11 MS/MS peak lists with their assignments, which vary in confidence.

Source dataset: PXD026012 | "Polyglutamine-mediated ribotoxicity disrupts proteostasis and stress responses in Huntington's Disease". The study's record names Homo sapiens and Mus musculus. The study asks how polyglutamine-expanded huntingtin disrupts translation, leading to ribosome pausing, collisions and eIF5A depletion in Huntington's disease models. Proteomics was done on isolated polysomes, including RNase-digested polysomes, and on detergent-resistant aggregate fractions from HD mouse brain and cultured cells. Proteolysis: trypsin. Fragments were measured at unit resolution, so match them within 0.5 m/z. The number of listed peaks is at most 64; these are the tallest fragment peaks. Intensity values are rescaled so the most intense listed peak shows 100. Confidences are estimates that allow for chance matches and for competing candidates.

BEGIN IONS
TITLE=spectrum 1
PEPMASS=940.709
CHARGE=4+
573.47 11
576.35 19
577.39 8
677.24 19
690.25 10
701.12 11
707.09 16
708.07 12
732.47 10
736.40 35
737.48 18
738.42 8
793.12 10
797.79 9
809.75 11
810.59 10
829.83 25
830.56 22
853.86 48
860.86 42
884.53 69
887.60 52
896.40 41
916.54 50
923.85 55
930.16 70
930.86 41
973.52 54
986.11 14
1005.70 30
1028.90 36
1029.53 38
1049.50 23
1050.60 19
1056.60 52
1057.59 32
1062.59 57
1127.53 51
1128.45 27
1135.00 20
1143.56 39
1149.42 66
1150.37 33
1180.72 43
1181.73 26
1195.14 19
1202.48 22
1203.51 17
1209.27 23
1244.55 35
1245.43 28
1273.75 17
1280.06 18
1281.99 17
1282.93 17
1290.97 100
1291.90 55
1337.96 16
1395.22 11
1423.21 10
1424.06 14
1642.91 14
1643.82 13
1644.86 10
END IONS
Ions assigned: 576.35 (y4); 677.24 (y5); 916.54 (y8); 973.52 (y9); 1202.48 (y11); 1273.75 (y12); 986.11 (y18^2); 707.09 (y19^3); 1290.97 (y23^2); 860.86 (y23^3); 573.47 (b4); 736.40 (b5); 1180.72 (b9); 1642.91 (b13); 1127.53 (b18^2); 1244.55 (b20^2); 1280.06 (b21^2); 853.86 (b21^3); 887.60 (b22^3); 930.16 (b23^3); 1423.21 (b24^2); 1028.90 (b27^3); 1062.59 (b28^3); 1049.50 (b8-H2O); 577.39 (y4 13C); 737.48 (b5 13C); 1050.60 (b8-H2O 13C); 1181.73 (b9 13C); 1203.51 (y11 13C); 1643.82 (b13 13C)
Matches:
  [Carbamyl]-YRPLYPFSLPYSDFPRPLPHATQGPAATPYHC[Carbamidomethyl], 0.35
Observed mass: 3758.807 Da

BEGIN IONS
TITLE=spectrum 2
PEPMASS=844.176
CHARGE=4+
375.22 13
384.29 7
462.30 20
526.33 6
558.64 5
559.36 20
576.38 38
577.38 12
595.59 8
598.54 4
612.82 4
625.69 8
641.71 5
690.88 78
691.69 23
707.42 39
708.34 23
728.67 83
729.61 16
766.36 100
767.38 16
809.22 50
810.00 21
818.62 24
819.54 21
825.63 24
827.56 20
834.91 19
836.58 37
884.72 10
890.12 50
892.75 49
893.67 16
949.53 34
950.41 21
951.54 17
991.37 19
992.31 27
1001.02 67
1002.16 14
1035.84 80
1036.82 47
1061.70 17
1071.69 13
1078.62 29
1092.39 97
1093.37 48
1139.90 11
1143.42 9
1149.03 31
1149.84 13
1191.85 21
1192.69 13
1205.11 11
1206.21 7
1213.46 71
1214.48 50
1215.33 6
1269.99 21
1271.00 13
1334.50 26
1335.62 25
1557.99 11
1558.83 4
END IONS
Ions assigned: 375.22 (y3); 462.30 (y4); 576.38 (y5); 707.42 (y6); 949.53 (y8); 1078.62 (y9); 384.29 (b3); 892.75 (b16^2); 1035.84 (b19^2); 690.88 (b19^3); 1092.39 (b20^2); 728.67 (b20^3); 1149.03 (b21^2); 766.36 (b21^3); 1213.46 (b22^2); 809.22 (b22^3); 1269.99 (b23^2); 1334.50 (b24^2); 890.12 (b24^3); 1557.99 (b28^2); 559.36 (y5-NH3); 1139.90 (b21-H2O^2); 708.34 (y6 13C); 950.41 (y8 13C)
Matches:
  [Carbamyl]-IVKPNGEKPDEFESGISQALLELEMNSDLK, 0.25
  IVKPNGEK[Carbamyl]PDEFESGISQALLELEMNSDLK, 0.05
  IVK[Carbamyl]PNGEKPDEFESGISQALLELEMNSDLK, 0.05
Observed mass: 3372.675 Da

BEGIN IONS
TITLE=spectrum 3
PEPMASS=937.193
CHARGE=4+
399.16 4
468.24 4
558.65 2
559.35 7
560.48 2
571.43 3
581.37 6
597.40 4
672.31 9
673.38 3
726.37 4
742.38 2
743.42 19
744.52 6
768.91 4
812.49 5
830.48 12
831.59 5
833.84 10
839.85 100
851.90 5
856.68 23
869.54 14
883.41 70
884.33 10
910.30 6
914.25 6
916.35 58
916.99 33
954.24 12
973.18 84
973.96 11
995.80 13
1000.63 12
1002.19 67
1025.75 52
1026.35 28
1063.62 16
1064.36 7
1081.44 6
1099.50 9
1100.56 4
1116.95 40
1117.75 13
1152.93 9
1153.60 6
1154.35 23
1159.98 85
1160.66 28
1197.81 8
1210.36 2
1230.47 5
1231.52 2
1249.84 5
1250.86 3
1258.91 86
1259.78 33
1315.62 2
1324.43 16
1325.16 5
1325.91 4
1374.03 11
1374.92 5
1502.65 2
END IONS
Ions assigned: 597.40 (y5); 1197.81 (y11); 1325.91 (y12); 856.68 (y15^2); 914.25 (y16^2); 995.80 (y17^2); 1152.93 (y21^2); 768.91 (y21^3); 1210.36 (y22^2); 1258.91 (y23^2); 839.85 (y23^3); 1324.43 (y24^2); 883.41 (y24^3); 1374.03 (y25^2); 916.35 (y25^3); 954.24 (y26^3); 973.18 (y27^3); 1002.19 (y28^3); 1025.75 (y29^3); 1063.62 (y30^3); 1116.95 (y31^3); 1159.98 (y32^3); 399.16 (b3); 559.35 (b4); 672.31 (b5); 743.42 (b6); 830.48 (b7); 1000.63 (b9); 1099.50 (b10); 812.49 (b7-H2O); 869.54 (b8-H2O); 560.48 (b4 13C); 673.38 (b5 13C); 744.52 (b6 13C); 831.59 (b7 13C); 1100.56 (b10 13C)
Matches:
  [Carbamidomethyl]-VLEC[Carbamidomethyl]LASGIVMPDGSGIYDPC[Carbamidomethyl]EKEATDAIGHLDR, 0.70
Observed mass: 3744.743 Da

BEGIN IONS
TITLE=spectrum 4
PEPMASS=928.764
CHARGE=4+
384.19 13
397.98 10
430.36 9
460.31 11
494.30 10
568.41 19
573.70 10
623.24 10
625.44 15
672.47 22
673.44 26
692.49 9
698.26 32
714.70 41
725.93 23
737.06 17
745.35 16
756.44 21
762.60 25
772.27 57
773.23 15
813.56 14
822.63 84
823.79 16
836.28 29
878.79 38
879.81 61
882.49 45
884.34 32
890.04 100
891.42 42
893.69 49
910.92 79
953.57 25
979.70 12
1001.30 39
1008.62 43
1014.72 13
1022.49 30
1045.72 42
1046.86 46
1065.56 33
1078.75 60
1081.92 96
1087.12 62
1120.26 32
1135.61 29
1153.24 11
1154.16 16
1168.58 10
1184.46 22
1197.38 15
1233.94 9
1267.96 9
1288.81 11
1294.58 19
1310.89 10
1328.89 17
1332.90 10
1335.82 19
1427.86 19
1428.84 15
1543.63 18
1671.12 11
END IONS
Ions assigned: 893.69 (y8); 1332.90 (y12); 772.27 (y14^2); 822.63 (y15^2); 1022.49 (y18^2); 1087.12 (y19^2); 890.04 (y24^3); 1014.72 (y27^3); 672.47 (b6); 882.49 (b8); 1045.72 (b9); 1328.89 (b12); 1427.86 (b13); 1310.89 (b12-H2O); 1428.84 (b13 13C)
Matches:
  LAQDPFPLYPGEVLEK[Carbamyl]DITPLQVVLPNTALHLK, 0.40
Observed mass: 3711.027 Da

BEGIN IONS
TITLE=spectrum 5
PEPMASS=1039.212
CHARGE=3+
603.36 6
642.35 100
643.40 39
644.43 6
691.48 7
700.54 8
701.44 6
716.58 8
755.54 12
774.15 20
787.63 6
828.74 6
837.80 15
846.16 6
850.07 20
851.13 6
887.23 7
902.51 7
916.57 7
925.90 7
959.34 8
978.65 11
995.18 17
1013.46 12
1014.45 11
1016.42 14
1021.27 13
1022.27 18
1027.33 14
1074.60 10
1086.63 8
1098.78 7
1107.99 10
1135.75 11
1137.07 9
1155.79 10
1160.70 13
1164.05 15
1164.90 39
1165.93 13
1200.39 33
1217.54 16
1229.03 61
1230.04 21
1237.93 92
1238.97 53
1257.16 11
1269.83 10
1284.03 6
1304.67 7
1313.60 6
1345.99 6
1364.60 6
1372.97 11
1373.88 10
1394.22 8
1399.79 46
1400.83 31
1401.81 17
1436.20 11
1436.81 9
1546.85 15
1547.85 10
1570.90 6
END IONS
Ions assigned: nothing assigned
Matches: none found
Observed mass: 3114.614 Da

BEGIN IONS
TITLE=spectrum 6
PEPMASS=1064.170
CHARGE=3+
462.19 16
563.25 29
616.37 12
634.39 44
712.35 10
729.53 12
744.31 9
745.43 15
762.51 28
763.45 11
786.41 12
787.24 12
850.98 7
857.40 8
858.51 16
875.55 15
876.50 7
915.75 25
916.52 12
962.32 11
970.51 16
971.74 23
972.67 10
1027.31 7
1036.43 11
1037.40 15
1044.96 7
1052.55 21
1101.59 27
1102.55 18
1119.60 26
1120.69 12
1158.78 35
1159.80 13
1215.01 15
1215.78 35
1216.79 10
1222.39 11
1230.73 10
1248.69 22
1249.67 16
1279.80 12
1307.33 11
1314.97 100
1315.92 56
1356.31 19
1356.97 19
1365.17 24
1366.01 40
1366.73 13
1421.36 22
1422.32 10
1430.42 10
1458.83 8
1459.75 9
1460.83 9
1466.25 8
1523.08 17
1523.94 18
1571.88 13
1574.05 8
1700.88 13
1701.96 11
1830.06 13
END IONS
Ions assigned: 462.19 (y4); 563.25 (y5); 634.39 (y6); 762.51 (y7); 875.55 (y8); 1119.60 (y10); 1248.69 (y11); 712.35 (b6); 970.51 (b8); 1101.59 (b9); 1458.83 (b12); 1571.88 (b13); 786.41 (b13^2); 1700.88 (b14); 850.98 (b14^2); 1830.06 (b15); 915.75 (b15^2); 1158.78 (b19^2); 1215.01 (b20^2); 1314.97 (b22^2); 1365.17 (b23^2); 1523.08 (b26^2); 616.37 (y6-H2O); 745.43 (y7-NH3); 1356.31 (b23-H2O^2); 763.45 (y7 13C); 876.50 (y8 13C); 1120.69 (y10 13C); 1249.67 (y11 13C); 1701.96 (b14 13C)
Matches:
  [Carbamyl]-ALEQQVEEMKTQLEELEDELQATEDAK, 0.55
Observed mass: 3189.488 Da

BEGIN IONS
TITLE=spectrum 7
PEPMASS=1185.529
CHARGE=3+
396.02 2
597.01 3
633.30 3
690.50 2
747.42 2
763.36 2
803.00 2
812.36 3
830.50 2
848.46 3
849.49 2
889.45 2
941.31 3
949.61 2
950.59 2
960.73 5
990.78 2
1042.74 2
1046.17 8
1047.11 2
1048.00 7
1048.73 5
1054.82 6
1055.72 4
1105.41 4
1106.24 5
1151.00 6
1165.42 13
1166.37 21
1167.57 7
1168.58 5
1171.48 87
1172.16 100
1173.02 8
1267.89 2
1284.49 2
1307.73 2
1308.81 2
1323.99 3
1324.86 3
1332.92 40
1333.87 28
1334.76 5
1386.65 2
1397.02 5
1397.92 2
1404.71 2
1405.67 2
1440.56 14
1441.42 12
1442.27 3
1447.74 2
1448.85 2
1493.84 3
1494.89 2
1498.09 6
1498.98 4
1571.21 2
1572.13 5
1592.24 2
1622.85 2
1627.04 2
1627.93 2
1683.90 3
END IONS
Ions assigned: 690.50 (y6); 949.61 (y8); 597.01 (y10^2); 1493.84 (y13); 1622.85 (y14); 1054.82 (y18^2); 1332.92 (y23^2); 1440.56 (y25^2); 1571.21 (y27^2); 1048.00 (y27^3); 1105.41 (y29^3); 1447.74 (b13); 1448.85 (b13 13C); 1494.89 (y13 13C)
Matches:
  [Carbamyl]-PTGDFDSKPSWADQVEEEGEDDKC[Carbamidomethyl]VTSELLK, 0.80
Observed mass: 3553.565 Da

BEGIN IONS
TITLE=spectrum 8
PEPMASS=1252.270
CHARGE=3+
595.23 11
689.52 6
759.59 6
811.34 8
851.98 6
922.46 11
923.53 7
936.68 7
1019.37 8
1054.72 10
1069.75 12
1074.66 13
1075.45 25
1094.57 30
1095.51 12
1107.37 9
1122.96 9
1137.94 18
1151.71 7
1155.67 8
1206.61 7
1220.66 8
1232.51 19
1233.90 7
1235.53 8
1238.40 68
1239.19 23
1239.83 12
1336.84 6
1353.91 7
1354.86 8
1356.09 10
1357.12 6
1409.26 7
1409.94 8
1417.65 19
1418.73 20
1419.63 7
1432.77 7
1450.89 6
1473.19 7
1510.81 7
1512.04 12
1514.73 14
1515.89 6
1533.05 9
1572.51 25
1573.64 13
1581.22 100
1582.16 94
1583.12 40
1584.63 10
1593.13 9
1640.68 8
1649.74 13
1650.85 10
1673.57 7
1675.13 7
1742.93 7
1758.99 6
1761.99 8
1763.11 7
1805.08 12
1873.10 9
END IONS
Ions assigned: 689.52 (y6); 1069.75 (y9); 1354.86 (y11); 1514.73 (y12); 936.68 (y16^2); 1074.66 (y18^2); 1417.65 (y24^2); 1581.22 (y27^2); 1649.74 (y28^2); 1137.94 (y29^3); 595.23 (b5); 922.46 (b8); 1584.63 (b27^2); 1805.08 (b31^2); 923.53 (b8 13C); 1515.89 (y12 13C)
Matches:
  [Carbamyl]-SVDLHPTEPWMLASLYNGSVC[Carbamidomethyl]VWNHETQTLVK, 0.35
Observed mass: 3753.788 Da

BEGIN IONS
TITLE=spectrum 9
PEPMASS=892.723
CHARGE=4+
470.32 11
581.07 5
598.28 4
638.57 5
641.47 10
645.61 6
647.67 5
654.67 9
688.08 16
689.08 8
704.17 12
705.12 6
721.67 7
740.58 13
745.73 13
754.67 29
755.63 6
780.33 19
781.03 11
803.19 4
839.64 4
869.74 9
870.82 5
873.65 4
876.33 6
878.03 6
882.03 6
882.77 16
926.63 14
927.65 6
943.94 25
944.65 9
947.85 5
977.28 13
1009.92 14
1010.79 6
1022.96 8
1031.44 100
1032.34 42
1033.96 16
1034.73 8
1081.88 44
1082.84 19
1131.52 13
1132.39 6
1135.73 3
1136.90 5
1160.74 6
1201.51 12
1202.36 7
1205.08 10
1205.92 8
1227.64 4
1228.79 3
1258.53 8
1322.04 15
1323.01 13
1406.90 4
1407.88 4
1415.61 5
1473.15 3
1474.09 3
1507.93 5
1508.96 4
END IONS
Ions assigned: 470.32 (y4); 641.47 (y5); 740.58 (y6); 926.63 (y7); 882.77 (y14^2); 1031.44 (y17^2); 1081.88 (y18^2); 721.67 (y18^3); 1131.52 (y19^2); 1205.08 (y20^2); 1160.74 (b11); 581.07 (b11^2); 654.67 (b12^2); 1406.90 (b13); 704.17 (b13^2); 1507.93 (b14); 803.19 (b15^2); 1136.90 (b21^2); 1201.51 (b22^2); 1322.04 (b24^2); 943.94 (b25^3); 1033.96 (b27^3); 688.08 (y17^3 or b19^3); 754.67 (b14^2 or y19^3); 927.65 (y7 13C); 1407.88 (b13 13C); 1508.96 (b14 13C)
Matches:
  TLLPHDPTADVFVTPAEEKPIEIQWVK[Carbamyl]PEPK, 0.40
Observed mass: 3566.863 Da

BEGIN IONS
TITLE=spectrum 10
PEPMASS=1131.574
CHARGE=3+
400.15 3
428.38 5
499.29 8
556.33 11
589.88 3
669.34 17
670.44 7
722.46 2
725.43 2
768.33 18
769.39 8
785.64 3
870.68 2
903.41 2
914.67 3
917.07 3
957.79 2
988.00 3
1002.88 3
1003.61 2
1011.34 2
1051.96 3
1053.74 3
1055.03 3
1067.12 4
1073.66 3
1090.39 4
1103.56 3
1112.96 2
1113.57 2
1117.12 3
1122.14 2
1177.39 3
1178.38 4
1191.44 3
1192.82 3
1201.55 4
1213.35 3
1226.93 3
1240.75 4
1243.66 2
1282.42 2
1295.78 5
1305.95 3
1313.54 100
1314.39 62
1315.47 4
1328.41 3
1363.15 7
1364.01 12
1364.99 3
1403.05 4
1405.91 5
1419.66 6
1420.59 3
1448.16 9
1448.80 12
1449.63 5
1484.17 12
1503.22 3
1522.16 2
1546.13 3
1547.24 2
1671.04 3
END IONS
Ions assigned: 428.38 (y4); 785.64 (y7); 914.67 (y8); 1313.54 (y27^2); 1448.16 (y30^2); 400.15 (b3); 499.29 (b4); 556.33 (b5); 669.34 (b6); 768.33 (b7); 1053.74 (b10); 1671.04 (b17); 1295.78 (b27-H2O^2); 670.44 (b6 13C); 769.39 (b7 13C)
Matches:
  [Carbamyl]-IQDVGLVPMGGVM[Oxidation]SGAVPAAAAQEAVEEDIPIAK, 0.30
  [Carbamyl]-IQDVGLVPM[Oxidation]GGVMSGAVPAAAAQEAVEEDIPIAK, 0.10
Observed mass: 3391.700 Da

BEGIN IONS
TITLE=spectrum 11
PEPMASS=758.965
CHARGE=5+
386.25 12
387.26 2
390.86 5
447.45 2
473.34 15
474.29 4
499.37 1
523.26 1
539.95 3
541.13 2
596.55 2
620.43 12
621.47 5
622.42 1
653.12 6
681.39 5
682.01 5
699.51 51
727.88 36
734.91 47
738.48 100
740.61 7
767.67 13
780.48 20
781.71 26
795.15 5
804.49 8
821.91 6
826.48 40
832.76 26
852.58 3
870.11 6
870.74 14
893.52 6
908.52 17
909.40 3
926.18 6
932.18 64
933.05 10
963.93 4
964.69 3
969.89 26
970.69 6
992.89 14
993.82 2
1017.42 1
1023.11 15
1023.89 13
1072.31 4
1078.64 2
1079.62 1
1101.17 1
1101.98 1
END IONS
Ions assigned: nothing assigned
Matches: not identified
Observed mass: 3789.789 Da